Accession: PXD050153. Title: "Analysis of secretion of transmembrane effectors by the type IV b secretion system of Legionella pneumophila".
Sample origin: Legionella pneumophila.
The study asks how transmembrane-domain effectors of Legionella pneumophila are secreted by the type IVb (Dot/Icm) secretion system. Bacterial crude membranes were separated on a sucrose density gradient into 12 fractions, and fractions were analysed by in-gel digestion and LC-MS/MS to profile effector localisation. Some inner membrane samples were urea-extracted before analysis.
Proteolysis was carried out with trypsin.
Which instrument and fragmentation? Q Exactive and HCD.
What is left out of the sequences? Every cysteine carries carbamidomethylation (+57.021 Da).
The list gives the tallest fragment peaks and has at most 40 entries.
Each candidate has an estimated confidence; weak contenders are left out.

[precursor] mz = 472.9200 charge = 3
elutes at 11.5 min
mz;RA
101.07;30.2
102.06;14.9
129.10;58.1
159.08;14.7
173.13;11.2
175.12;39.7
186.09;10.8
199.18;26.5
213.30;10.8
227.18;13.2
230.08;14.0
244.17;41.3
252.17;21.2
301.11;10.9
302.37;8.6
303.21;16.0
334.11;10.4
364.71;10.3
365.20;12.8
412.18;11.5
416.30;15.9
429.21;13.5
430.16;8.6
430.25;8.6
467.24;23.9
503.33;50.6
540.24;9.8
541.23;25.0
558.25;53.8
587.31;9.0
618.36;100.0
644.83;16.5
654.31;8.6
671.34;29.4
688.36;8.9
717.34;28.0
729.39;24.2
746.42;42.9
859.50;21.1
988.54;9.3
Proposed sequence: KDNAELQDSLKR [confident]
PTMs: none; Elemental formula: C58H101N19O22; Calculated mass: 1415.7369 Da; Matched intensity: 74%; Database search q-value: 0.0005; Measured neutral mass: 1415.738 Da; Order not shown by the fragments: N3-A4
Peaks accounted for: {"y1": 175.12, "y2": 303.21, "y3": 416.30, "y4": 503.33, "y4²⁺": 252.17, "y5": 618.36, "y6": 746.42, "y7": 859.50, "y7²⁺": 430.25, "y8": 988.54, "y10²⁺": 587.31, "y11²⁺": 644.83, "b4": 429.21, "b5": 558.25, "b6": 671.34, "y6-NH3": 729.39, "y6-H2O²⁺": 364.71, "y6-NH3²⁺": 365.20, "b4-NH3": 412.18, "b5-H2O": 540.24, "b5-NH3": 541.23, "b6-NH3": 654.31, "parent-NH3³⁺": 467.24, "int(NA)": 186.09, "int(DN)": 230.08, "int(DNA)": 301.11, "int(DNAE)": 430.16, "imm Q": 101.07, "imm E": 102.06}